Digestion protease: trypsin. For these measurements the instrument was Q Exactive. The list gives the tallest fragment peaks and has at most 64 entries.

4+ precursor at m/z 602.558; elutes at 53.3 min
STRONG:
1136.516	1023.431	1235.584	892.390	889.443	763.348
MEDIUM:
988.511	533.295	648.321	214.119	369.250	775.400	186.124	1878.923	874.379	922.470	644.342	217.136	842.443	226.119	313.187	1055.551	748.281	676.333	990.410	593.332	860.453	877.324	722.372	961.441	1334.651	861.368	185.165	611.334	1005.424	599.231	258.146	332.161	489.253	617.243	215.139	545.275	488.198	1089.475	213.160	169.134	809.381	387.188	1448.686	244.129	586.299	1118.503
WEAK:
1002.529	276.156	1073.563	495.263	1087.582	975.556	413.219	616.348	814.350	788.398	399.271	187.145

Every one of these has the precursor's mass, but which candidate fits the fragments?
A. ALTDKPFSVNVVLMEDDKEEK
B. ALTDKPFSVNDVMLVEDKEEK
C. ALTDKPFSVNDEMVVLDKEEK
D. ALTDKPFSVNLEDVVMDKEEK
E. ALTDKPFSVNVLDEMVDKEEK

A fits best. Ion matches (b and y): 13 for A, 10 for B, 8 for C, 9 for D and 9 for E.

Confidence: very high, 99%
Peaks accounted for: 1136.516 (y9+), 1023.431 (y8+), 1235.584 (y10+), 892.390 (y7+), 763.348 (y6+), 533.295 (y4+), 648.321 (y5+), 214.119 (int(VN)), 186.124 (int(VN-CO)), 1878.923 (y16+), 874.379 (y7-H2O+), 644.342 (int(PFSVNV)), 842.443 (b8-H2O+), 313.187 (int(VNV)), 1055.551 (b10-H2O+), 860.453 (b8+), 1334.651 (y11+), 185.165 (int(VL-CO)), 1005.424 (y8-H2O+), 258.146 (y2-H2O+), 332.161 (int(PFS)), 215.139 (int(LT)), 545.275 (int(PFSVN)), 488.198 (int(EDDK)), 213.160 (int(VL)), 809.381 (y14-NH3++), 387.188 (y3-H2O+), 1448.686 (y12+), 244.129 (int(DK)), 1118.503 (y9-H2O+), 276.156 (y2+), 1073.563 (b10+), 187.145 (int(LT-CO))